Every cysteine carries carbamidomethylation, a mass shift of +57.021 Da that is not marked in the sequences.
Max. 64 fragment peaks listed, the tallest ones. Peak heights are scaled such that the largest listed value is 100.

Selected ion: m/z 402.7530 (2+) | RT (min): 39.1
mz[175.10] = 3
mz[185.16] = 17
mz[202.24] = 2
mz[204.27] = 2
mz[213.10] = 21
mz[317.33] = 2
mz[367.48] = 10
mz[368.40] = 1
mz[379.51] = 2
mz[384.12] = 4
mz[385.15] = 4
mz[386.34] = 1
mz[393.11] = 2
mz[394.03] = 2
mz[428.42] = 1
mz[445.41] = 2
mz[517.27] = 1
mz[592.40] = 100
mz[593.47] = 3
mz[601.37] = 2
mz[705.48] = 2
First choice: VIM(ox)KLGK - confident
Modified residues: oxidation on M3; Error: -3.0 ppm; Share of listed intensity explained: 82%; Bonds covered: 4 of 6
What each peak is:
185.16  a2
204.27  y2
213.10  b2
317.33  y3
394.03  precursor-H2O++
445.41  y4
592.40  y5
593.47  y5 13C
601.37  b5

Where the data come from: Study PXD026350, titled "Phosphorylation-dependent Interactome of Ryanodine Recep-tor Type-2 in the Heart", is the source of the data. The sample is from Mus musculus. The study maps proteins that bind the cardiac ryanodine receptor RyR2 in mouse ventricles and asks how phosphorylation at serine 2814 changes these interactions. Wild-type ventricular lysates were pulled down with anti-RyR2 antibody, IgG isotype control or beads only. Parallel anti-RyR2 pull-downs were done from wild-type, S2814A (non-phosphorylatable) and S2814D (phosphomimetic) knock-in mice. The sample: material: heart ventricle lysate; treatment: anti-RyR2 antibody. The enzyme used for digestion was trypsin. These are CID spectra acquired on LTQ Orbitrap Discovery. The fragment scans are low resolution (about ±0.5 m/z).